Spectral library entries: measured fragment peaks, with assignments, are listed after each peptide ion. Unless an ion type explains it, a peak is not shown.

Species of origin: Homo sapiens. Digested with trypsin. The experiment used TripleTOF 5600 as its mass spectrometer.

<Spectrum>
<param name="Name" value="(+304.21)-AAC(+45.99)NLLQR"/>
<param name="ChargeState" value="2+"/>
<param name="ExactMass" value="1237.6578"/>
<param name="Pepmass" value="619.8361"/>
<mz>158.094 175.120 286.152 303.179 305.213 376.247 377.132 416.257 447.294 596.278 710.324 792.389 823.407 863.426 936.498 1238.667</mz>
<intensity>0.03 0.13 0.04 0.03 0.07 0.16 0.02 0.03 0.05 0.02 0.11 0.06 0.07 0.16 0.04 1.00</intensity>
<assignment>"y1-NH3" "y1" "y2-NH3" "y2" "whole tag" "b1" "int C(+45.99)NL" "y3" "b2" "b3" "b4" "y6" "b5" "y7" "b6" "precursor"</assignment>
</Spectrum>
How sure: 0.99

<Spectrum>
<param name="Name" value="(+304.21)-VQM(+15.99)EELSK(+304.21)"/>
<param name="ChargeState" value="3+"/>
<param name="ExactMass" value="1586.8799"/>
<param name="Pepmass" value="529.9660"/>
<mz>305.211 404.279 451.319 532.340 538.352 651.440 937.461</mz>
<intensity>0.38 1.00 0.96 0.63 0.84 0.29 0.20</intensity>
<assignment>"whole tag" "b1" "y1" "b2" "y2" "y3" "b5"</assignment>
</Spectrum>
How sure: 0.99